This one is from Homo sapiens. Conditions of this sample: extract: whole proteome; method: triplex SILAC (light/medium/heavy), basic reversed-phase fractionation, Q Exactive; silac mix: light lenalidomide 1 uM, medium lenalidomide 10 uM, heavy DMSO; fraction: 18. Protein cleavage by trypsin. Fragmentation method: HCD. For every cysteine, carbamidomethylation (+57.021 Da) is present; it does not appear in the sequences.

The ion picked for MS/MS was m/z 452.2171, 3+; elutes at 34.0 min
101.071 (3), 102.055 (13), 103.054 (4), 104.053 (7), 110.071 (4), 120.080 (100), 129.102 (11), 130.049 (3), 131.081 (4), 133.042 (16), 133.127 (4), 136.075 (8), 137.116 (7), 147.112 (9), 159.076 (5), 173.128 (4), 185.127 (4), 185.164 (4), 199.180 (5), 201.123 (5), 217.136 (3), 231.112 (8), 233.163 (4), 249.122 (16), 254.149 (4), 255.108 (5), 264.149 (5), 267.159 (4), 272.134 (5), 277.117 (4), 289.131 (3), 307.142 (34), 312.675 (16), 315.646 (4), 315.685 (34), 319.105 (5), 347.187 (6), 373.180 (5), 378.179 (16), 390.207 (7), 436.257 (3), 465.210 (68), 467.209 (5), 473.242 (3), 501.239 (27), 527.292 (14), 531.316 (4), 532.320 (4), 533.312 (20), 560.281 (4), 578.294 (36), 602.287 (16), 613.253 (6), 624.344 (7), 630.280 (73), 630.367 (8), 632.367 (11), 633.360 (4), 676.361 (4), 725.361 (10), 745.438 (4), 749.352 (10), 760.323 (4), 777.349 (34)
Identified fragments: y1 +K = 147.112, y2 +C = 307.142, y3 +A = 378.179, y4 +S = 465.210, y5 +L = 578.294, y6 +F = 725.361, b2 +DR = 272.134, b3 +T = 373.180, b4 +Q = 501.239, b5 +E = 630.280, b5^2 = 315.646, b6 +F = 777.349, y1-H2O = 129.102, y2-H2O = 289.131, y5-H2O = 560.281, b2-NH3 = 255.108, b5-NH3 = 613.253, b6-NH3 = 760.323, a4 = 473.242, a5 = 602.287, a6 = 749.352, int SA-CO = 131.081, int SA = 159.076, int LS-CO = 173.128, int LS = 201.123, int EF-CO = 249.122, int EF = 277.117, int SAC = 319.105, imm. Q = 101.071, imm. E = 102.055, imm. F = 120.080, imm. C(cam) = 133.042
Top candidate: DRTQEFLSACK - 0.99
Elemental formula: C56H91N17O20S
Matched intensity: 71%
Observed mass: 1353.629 Da
Order not fixed by the main ion series: D1-R2